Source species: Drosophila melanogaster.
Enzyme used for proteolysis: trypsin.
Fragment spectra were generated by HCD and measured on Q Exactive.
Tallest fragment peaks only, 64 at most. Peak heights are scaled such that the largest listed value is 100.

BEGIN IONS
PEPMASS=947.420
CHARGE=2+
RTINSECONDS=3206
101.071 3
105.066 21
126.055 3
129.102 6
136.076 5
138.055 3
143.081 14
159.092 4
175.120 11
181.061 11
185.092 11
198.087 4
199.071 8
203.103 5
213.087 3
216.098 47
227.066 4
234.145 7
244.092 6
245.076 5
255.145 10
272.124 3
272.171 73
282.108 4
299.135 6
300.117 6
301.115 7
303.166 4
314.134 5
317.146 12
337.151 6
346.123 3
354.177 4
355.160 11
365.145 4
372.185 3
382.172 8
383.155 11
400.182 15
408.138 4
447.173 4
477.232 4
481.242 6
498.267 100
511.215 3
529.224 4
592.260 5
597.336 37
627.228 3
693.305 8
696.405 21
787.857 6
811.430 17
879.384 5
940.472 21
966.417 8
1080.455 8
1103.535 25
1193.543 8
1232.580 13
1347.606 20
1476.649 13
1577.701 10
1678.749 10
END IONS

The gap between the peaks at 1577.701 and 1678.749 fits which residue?
The interval measures 101.048 and matches threonine (T), residue mass 101.048.

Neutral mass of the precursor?
1892.825 Da, calculated as (m/z − 1.00728) × 2.

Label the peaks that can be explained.
101.071  immonium Q
136.076  immonium Y
175.120  y1
185.092  internal TT-H2O
198.087  b2-H2O
199.071  b2-NH3
203.103  internal TT
216.098  b2
227.066  internal ED-H2O
245.076  internal ED
255.145  y2-NH3
272.171  y2
299.135  b3-H2O
300.117  b3-NH3
317.146  b3
346.123  internal TED
400.182  b4-H2O
408.138  internal DEY
447.173  internal TTED
481.242  y4-NH3
498.267  y4
529.224  b5-H2O
597.336  y5
696.405  y6
811.430  y7
940.472  y8
1103.535  y9
1232.580  y10
1347.606  y11
1476.649  y12
1577.701  y13
1678.749  y14

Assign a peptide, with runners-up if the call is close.
1) SQTTEDEYEDVVPEPR 99%